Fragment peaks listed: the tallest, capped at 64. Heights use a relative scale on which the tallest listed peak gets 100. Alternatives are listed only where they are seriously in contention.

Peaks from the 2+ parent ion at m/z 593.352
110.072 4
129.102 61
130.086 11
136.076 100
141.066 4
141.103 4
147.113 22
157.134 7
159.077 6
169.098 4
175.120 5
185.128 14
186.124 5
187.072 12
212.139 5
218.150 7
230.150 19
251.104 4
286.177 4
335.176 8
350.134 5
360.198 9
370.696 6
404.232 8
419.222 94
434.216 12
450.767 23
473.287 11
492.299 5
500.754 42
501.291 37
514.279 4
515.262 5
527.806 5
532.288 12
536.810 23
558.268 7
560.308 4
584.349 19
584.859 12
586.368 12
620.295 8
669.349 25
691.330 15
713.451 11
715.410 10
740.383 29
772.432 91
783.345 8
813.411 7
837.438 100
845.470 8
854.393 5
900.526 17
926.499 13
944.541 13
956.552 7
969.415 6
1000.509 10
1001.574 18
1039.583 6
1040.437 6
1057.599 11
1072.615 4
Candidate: LATKGEILGQR
Match confidence: firm, 99%
Modifications: none
Molecular formula: C51H92N16O16
Calculated mass: 1184.6877 Da
Matched intensity: 28%
Cleavages seen: 9 of 10
Source protein: Transcriptional regulator, Crp/Fnr family (Celly_2046, F0RDV7)
Labelled peaks: 772.432 y7, 501.291 y9^2, 536.810 y10^2, 450.767 y8^2, 584.349 prec-H2O^2, 1001.574 y9, 900.526 y8, 185.128 b2, 586.368 y5, 473.287 y4, 715.410 y6, 360.198 y3, 157.134 a2, 175.120 y1, 527.806 y10-H2O^2, 286.177 b3, 1072.615 y10
Likely interfering peptide: ADYPAHQWAK (2+), giving 147.113 y1, 187.072 b2, 218.150 y2, 350.134 b3, 404.232 y3, 532.288 y4, 669.349 y5, 740.383 y6, 783.345 b7, 837.438 y7

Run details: Species listed for the study: Cellulophaga lytica and Pseudosulfitobacter pseudonitzschiae. The sample: material: cells from agar colonies; medium: RMAR agar (1.2% agar). Peptides were produced with trypsin as the protease. Note that the data were acquired on Orbitrap Exploris 480 with HCD fragmentation.